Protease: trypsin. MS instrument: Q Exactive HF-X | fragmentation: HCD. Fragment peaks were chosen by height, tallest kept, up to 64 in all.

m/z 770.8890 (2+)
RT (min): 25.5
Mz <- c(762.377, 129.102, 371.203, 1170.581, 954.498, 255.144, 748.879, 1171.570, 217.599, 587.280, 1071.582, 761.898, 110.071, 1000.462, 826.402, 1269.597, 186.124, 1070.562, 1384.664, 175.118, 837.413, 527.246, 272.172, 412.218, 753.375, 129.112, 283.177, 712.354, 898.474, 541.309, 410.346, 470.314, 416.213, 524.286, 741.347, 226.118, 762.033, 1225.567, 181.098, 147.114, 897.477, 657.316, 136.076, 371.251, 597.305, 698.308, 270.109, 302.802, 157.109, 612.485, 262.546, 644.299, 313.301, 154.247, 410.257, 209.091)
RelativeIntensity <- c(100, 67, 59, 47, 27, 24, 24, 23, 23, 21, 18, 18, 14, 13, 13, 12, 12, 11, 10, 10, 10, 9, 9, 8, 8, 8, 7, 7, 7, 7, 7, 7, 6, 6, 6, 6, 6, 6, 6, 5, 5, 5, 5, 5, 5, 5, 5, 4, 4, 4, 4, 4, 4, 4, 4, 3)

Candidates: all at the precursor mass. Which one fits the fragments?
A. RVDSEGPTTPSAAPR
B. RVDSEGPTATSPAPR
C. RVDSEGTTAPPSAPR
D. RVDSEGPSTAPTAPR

Answer: D (RVDSEGPSTAPTAPR). b and y ions with a match: 11 for A, 11 for B, 10 for C and 13 for D.

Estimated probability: 0.99
Peak assignments: 175.118: y1; 272.172: y2; 541.309: y5; 897.477: y9; 954.498: y10; 1170.581: y12; 1384.664: y14; 371.203: b3; 587.280: b5; 644.299: b6; 741.347: b7; 1000.462: b10; 1269.597: b13; 157.109: y1-H2O; 255.144: y2-NH3; 524.286: y5-NH3; 129.112: a1; 762.377: prec-NH3(2+)